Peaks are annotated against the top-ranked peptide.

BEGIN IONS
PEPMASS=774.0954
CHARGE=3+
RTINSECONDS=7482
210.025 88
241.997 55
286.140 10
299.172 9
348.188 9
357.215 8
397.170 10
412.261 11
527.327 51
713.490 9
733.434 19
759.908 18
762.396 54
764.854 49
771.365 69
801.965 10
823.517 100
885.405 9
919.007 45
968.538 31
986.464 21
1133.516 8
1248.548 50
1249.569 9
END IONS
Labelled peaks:
  527.33 y5
  823.52 y8
  412.26 y8²⁺
  733.43 y15²⁺
  801.97 y16²⁺
  919.01 y18²⁺
  968.54 y19²⁺
  286.14 b3
  357.22 int. ALAT
Ranking:
* LDGVVSFHGALATQTPAKPGVVR (highly likely, 90%)
Molecular formula: C104H170N30O30 | Calculated monoisotopic mass: 2319.2699 Da | Precursor mass error: -2.4 ppm | Matched intensity: 38% | Cleavages seen: 7 of 22 | From protein: Dienelactone hydrolase family protein (PP_1184, Q88NM3) | Position in protein: 157-179 | Measured neutral mass: 2319.264 Da

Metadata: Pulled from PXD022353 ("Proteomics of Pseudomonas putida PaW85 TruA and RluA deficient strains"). The material is from Pseudomonas putida KT2440. Sample conditions: strain: PaW85 (KT2440 isogenic); material: whole cells; genotype: rluA deletion; medium: M9 glucose + casamino acids; time: mid-log phase. Digested with trypsin. The peptides were measured on LTQ Orbitrap XL.